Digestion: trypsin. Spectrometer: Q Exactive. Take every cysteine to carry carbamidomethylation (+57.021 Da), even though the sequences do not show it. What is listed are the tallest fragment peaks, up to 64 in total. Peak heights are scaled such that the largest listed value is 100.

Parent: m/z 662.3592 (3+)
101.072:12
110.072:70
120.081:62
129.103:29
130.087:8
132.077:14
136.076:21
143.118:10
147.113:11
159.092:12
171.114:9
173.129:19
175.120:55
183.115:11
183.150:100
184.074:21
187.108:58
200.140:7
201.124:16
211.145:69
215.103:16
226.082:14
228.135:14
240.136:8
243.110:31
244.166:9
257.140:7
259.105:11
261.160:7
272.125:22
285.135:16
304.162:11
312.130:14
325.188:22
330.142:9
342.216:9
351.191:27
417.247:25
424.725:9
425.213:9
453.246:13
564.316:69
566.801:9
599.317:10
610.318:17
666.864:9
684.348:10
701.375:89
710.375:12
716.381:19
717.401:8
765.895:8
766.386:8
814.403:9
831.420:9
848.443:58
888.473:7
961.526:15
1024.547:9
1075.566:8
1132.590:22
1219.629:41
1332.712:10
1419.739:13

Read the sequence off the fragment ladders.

The neutral mass calculated from the precursor m/z 662.3592 and charge 3+ is 1984.056 Da.

Stepping through the y ions from the C-terminus, beginning from water plus a proton (19.018):
y1 175.120: +156.102 = R
y2 304.162: +129.042 = E
y3 417.247: +113.085 = L/I
y4 564.316: +147.069 = F
y5 701.375: +137.059 = H
y6 848.443: +147.068 = F
y7 961.526: +113.083 = L/I
y8 1075.566: +114.040 = N
y9 1132.590: +57.024 = G
y10 1219.629: +87.039 = S
y11 1332.712: +113.083 = L/I
y12 1419.739: +87.027 = S
From the last y ion to the whole peptide (MH+): 565.32 = residues left unassigned

b ions in order from the N-terminus, measured from a proton (1.007):
b2 211.145: +210.138 = possibly L/I + P
b? 1024.547: +813.402 = residues left unassigned

Between the cleavages of b 211.145 and y 1419.739, by the precursor mass: 355.19 = residues left unassigned

What the steps support is [210.138][355.19]SLSGNLFHFLER; they leave the rest open. L = Leu or Ile.

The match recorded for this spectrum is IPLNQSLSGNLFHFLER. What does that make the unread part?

Gap 210.138 -> IP (210.137)
Gap 355.19 -> LNQ (355.186)
The peptide's calculated mass is 1984.053 Da.

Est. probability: 99%
Annotation:
175.120 → y1
304.162 → y2
417.247 → y3
564.316 → y4
701.375 → y5
351.191 → y5²⁺
848.443 → y6
424.725 → y6²⁺
961.526 → y7
1075.566 → y8
1132.590 → y9
566.801 → y9²⁺
1219.629 → y10
610.318 → y10²⁺
1332.712 → y11
666.864 → y11²⁺
1419.739 → y12
710.375 → y12²⁺
831.420 → y14²⁺
211.145 → b2
1024.547 → b10
684.348 → y5-NH3
765.895 → y13-NH3²⁺
183.150 → a2
173.129 → internal SL-CO
183.115 → internal SL-H2O
200.140 → internal LN-CO
201.124 → internal SL
228.135 → internal LN
243.110 → internal NQ
257.140 → internal FH-CO
259.105 → internal SGN
261.160 → internal LF
285.135 → internal FH
312.130 → internal NQS-H2O
325.188 → internal PLN
330.142 → internal NQS
453.246 → internal PLNQ
101.072 → imm Q
110.072 → imm H
120.081 → imm F